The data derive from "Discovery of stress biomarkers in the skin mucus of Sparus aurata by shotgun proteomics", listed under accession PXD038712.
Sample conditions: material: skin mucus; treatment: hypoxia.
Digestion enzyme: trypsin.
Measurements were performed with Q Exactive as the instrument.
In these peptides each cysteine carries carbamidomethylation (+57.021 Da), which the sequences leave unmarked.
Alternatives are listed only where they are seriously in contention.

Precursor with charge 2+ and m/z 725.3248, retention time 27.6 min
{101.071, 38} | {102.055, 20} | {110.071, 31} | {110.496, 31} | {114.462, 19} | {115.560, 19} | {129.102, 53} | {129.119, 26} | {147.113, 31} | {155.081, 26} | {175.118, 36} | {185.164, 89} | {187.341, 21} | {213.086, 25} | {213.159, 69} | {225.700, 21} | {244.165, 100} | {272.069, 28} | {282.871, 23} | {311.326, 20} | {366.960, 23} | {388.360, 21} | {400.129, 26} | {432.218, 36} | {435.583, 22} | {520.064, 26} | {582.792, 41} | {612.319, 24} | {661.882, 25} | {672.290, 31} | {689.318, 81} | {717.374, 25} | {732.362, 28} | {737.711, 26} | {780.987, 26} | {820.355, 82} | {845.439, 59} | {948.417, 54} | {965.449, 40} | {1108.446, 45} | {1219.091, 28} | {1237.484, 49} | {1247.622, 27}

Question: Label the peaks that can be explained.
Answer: 175.118 y1, 432.218 y3, 689.318 y5, 820.355 y6, 948.417 y7, 1108.446 y8, 1237.484 y9, 213.159 b2, 672.290 y5-17, 185.164 a2, 101.071 Imm-Q, 102.055 Imm-E

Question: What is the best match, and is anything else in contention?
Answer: VLECQMQEQER 99%

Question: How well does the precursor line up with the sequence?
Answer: Expected m/z 725.3267; deviation -2.6 ppm.